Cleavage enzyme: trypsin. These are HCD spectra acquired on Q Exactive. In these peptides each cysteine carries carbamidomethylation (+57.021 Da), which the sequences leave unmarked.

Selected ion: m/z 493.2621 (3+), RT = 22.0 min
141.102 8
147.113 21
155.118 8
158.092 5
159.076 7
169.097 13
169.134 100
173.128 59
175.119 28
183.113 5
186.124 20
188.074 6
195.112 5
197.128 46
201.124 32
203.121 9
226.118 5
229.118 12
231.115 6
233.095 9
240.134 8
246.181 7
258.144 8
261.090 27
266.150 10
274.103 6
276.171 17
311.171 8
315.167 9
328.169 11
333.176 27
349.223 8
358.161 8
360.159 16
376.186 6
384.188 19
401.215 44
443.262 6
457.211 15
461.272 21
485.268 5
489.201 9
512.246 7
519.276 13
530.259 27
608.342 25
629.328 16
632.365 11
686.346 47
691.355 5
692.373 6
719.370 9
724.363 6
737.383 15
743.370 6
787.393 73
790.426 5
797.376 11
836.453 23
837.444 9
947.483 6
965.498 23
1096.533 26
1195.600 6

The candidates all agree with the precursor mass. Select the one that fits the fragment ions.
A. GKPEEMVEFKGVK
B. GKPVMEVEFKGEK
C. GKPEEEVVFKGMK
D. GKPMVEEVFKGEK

B = GKPVMEVEFKGEK. How many b and y ions match? 4 for A, 10 for B, 3 for C and 8 for D.

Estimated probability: 99%
Interpreted peaks: 147.113 (y1 +K) | 333.176 (y3 +GE) | 461.272 (y4 +K) | 608.342 (y5 +F) | 737.383 (y6 +E) | 836.453 (y7 +V) | 965.498 (y8 +E) | 1096.533 (y9 +M) | 1195.600 (y10 +V) | 186.124 (b2 +GK) | 258.144 (y2-H2O) | 315.167 (y3-H2O) | 443.262 (y4-H2O) | 719.370 (y6-H2O) | 947.483 (y8-H2O) | 169.097 (b2-NH3) | 266.150 (b3-NH3) | 183.113 (b4-NH3 2+) | 724.363 (b7-NH3) | 328.169 (internal-PVM) | 358.161 (internal-EVE) | 360.159 (internal-VME) | 376.186 (internal-VEF) | 457.211 (internal-PVME) | 489.201 (internal-MEVE)